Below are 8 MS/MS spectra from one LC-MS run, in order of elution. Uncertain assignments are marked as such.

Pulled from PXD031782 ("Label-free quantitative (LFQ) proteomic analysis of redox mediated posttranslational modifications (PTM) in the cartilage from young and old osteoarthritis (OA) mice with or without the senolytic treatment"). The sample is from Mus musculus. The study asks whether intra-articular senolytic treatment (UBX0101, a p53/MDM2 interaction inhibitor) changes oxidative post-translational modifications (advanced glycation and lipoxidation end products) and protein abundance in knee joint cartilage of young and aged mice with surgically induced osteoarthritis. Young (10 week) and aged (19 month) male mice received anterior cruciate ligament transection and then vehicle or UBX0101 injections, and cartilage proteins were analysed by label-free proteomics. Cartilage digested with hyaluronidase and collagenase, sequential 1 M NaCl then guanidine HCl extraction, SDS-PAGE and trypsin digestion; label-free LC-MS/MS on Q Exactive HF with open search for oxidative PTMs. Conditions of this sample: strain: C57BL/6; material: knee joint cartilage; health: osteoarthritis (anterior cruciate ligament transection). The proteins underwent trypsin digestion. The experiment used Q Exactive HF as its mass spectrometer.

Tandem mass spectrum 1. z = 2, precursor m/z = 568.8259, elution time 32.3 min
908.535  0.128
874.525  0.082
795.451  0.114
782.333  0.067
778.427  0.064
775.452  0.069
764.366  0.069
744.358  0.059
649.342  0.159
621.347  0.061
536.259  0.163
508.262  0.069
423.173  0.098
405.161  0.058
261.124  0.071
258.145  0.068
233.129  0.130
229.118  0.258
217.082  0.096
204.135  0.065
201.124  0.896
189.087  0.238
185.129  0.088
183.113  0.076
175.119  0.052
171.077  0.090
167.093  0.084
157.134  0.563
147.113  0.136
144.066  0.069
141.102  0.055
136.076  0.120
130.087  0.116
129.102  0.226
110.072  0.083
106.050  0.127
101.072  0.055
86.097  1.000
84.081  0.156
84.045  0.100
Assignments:
86.10: imm(L/I)
201.12: a2
229.12: b2
129.10: y1-H2O
536.26: LNNH(+57.02) internal
84.08: imm(K-NH3)
147.11: y1
908.54: y7
130.09: y1-NH3
795.45: y6
423.17: NNH(+57.02) internal
110.07: imm(H)
764.37: b6
778.43: y6-NH3
Hits: {"DLLNNH(+57.02)ILK": "70%"}

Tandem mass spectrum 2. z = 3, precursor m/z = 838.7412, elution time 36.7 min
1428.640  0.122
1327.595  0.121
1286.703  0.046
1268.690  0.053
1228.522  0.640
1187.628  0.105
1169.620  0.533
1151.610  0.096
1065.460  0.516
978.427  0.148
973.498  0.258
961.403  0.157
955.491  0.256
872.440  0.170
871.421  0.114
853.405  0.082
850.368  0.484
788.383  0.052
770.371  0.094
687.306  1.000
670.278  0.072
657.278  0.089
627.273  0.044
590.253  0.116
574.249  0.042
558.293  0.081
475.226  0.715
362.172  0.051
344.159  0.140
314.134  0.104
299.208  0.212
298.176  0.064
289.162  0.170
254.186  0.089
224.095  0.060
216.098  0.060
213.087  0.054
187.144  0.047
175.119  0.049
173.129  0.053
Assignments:
687.31: y7
475.23: y5
1228.52: y11
1169.62: b10-H2O
1065.46: y10
850.37: y8
973.50: b8
955.49: b8-H2O
299.21: b2
289.16: y3
961.40: y9-NH3
978.43: y9
344.16: y7 2+
1428.64: y13
1327.60: y12
590.25: y6
1187.63: b10
314.13: PDT internal
670.28: y7-NH3
216.10: SQ internal
213.09: PD internal
1268.69: b11-H2O
362.17: TPY internal
175.12: y1
1286.70: b11
574.25: PDTPY internal
Hits: {"(+57.02)-LKPDTPYTITVYSQYPDGEGGR": "70%"}

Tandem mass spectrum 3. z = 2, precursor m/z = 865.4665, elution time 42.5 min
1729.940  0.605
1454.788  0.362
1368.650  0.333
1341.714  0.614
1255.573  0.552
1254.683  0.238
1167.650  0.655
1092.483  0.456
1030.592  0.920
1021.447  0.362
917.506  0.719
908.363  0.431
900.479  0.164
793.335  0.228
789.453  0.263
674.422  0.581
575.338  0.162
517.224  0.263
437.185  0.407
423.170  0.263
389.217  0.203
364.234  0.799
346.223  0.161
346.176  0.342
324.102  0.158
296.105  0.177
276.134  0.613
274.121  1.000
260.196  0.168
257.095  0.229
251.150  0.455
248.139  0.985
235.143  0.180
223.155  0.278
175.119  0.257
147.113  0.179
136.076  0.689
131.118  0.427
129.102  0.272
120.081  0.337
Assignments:
248.14: a2
1030.59: y9
917.51: y8
1167.65: y10
1341.71: y12
276.13: b2
674.42: y6
251.15: HL internal
1454.79: y13
120.08: imm(F)
223.16: HL-CO internal
789.45: y7
175.12: y1
1254.68: y11
389.22: b3
900.48: y8-NH3
Hits: {"(+57.02)-AFLSSHLQDLSTVVR": "60%"}

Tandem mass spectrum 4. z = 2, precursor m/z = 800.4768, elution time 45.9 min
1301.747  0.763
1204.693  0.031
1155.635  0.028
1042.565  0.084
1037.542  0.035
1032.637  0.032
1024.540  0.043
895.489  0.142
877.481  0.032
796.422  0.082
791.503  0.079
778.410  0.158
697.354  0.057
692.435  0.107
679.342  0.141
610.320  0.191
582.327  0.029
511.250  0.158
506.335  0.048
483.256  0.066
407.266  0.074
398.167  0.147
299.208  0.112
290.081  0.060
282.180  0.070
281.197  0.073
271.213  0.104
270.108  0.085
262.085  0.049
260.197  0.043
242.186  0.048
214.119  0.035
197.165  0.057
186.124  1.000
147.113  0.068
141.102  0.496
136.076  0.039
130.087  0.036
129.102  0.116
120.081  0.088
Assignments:
186.12: b1
1301.75: y12
610.32: PGDQIV internal
511.25: PGDQI internal
398.17: PGDQ internal
679.34: b6-NH3
129.10: y1-H2O
299.21: b2
692.44: y6
271.21: a2
120.08: imm(F)
270.11: PGD internal
791.50: y7
407.27: y3
281.20: b2-H2O
282.18: b2-NH3
147.11: y1
506.34: y4
242.19: y2-H2O
260.20: y2
130.09: y1-NH3
1032.64: y9
1204.69: y11
Hits: {"(+57.02)-KIPGDQIVSVVFIK": "90%"}
Modifications: carbamidomethylation on the N-terminus
Elemental formula: C75H126N18O20
Taxon: Mus musculus

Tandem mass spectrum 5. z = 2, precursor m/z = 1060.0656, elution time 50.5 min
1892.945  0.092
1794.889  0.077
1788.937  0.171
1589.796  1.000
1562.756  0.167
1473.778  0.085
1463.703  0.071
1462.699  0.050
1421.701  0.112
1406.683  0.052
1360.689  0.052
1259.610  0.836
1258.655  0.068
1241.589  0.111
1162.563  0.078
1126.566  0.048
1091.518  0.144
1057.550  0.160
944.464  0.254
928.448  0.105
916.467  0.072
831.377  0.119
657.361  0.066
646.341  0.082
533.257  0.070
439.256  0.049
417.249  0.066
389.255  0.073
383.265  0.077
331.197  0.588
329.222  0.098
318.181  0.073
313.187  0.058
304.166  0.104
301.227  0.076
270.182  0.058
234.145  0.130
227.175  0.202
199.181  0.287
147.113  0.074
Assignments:
1589.80: y14
331.20: y3
199.18: a2
227.18: b2
1788.94: b16
234.15: y2
1421.70: y12
304.17: VGF internal
1892.95: y17
1473.78: b13
646.34: y6
383.27: b4
147.11: y1
533.26: y5
1258.66: y11
417.25: IVGF internal
270.18: IVG internal
313.19: y3-H2O
Hits: {"LIVGFPAYGH(+57.02)TFILSDPSK": "70%"}

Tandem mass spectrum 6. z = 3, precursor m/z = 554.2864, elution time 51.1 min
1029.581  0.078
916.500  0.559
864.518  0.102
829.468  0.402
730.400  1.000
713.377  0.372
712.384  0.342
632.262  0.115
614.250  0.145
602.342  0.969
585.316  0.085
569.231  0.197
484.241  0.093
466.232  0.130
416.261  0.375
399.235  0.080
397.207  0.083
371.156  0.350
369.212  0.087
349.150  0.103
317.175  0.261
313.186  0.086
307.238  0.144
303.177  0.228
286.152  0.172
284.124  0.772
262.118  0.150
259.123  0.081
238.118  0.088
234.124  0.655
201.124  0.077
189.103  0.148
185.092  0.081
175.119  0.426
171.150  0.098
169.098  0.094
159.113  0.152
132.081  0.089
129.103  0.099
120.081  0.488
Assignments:
730.40: y5
602.34: y4
284.12: PAD internal
234.12: a2
916.50: y7
120.08: imm(F)
175.12: y1
829.47: y6
416.26: y3
713.38: y5-NH3
371.16: SPAD internal
303.18: y2
286.15: y2-NH3
262.12: b2
632.26: b6
349.15: b3
169.10: PA internal
484.24: PADIS internal
585.32: y4-NH3
397.21: PADI internal
185.09: SP internal
399.24: y3-NH3
1029.58: y8
201.12: IS internal
Hits: {"(+57.02)-GFSPADISVQWLQR": "70%"}

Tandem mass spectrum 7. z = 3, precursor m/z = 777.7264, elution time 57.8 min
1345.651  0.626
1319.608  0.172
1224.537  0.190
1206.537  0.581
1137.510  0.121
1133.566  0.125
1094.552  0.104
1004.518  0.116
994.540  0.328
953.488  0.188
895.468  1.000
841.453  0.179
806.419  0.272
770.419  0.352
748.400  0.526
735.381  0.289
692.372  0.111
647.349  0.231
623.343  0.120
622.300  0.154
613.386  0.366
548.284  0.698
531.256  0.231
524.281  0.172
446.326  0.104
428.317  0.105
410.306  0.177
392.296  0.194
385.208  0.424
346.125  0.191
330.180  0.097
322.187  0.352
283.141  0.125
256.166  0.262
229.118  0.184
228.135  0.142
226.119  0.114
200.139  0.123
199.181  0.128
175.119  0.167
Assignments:
895.47: y7
548.28: y4
1206.54: b11-H2O
748.40: y6
322.19: y2
994.54: y8
735.38: b6
806.42: b7
531.26: y4-NH3
647.35: y5
1224.54: b11
1319.61: b12-H2O
175.12: y1
622.30: b5
1137.51: b10
226.12: y3 2+
Hits: {"(+43.01)-AELQHIATDDSLVFTVPEFR": "60%"}

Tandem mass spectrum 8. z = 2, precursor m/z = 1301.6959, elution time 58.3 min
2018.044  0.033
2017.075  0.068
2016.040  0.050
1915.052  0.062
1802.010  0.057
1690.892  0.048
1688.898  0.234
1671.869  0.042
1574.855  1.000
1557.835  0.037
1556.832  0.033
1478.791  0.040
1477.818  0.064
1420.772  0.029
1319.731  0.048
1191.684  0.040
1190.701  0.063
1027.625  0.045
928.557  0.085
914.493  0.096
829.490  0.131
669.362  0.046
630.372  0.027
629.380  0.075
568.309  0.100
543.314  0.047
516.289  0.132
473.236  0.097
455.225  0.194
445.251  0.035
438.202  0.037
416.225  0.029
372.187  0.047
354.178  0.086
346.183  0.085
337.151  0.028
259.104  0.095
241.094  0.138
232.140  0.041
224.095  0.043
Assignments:
1574.86: y15
1688.90: y16
455.23: b4-H2O
241.09: b2-H2O
516.29: y5
829.49: y8
568.31: b5-H2O
473.24: b4
914.49: b8
259.10: b2
354.18: b3-H2O
346.18: y3
928.56: y9
2017.08: y19
1190.70: y11
1319.73: y12
372.19: b3
669.36: b6-H2O
1027.63: y10
1671.87: y16-NH3
232.14: y2
1557.84: y15-NH3
445.25: y4
1556.83: y15-H2O
1420.77: y13
Hits: {"(+57.02)-NSITLTNLNPGTEYVVSIIAVNGR": "75%"}